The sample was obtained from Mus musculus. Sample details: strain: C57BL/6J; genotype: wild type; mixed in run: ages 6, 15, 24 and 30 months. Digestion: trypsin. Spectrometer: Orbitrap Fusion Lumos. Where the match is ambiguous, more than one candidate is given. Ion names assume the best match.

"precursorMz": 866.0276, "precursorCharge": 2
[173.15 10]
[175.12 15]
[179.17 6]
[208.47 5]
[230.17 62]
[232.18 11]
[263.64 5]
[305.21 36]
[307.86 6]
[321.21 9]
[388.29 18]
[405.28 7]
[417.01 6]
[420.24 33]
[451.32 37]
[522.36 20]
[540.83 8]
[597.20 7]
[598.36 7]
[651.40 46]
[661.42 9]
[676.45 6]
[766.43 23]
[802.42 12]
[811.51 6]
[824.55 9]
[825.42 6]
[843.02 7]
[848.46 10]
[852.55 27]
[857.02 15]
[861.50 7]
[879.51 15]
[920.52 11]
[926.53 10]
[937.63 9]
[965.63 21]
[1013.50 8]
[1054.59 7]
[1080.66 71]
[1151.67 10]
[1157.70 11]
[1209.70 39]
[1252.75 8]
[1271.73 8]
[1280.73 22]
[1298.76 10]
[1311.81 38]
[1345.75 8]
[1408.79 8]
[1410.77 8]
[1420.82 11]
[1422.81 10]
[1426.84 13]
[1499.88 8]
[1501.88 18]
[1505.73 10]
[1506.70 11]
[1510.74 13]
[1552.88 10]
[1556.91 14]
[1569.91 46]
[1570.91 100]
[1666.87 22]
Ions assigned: 1080.66 b4 | 651.40 y3 | 1209.70 b5 | 1311.81 y6 | 451.32 y1 | 305.21 intact tag | 420.24 b1 | 852.55 b2 | 766.43 y4 | 1280.73 b6 | 965.63 b3 | 522.36 y2 | 879.51 y5 | 857.02 p-H2O++ | 661.42 int. K[+304.2071]LD | 937.63 a3 | 824.55 a2 | 1252.75 a6 | 540.83 b4++ | 861.50 y5-H2O
Likeliest peptide: [+304.2071]-DK[+304.2071]LDEAK[+304.2071] (99%)
Molecular formula: C58[13C]21H134N12[15N]6O23; Mass error: +0.6 ppm; Explained intensity: 45%; Protein: V-type proton ATPase subunit G 3 (Atp6v1g3, Q8BMC1); Taxon: Mus musculus; Observed mass: 1730.041 Da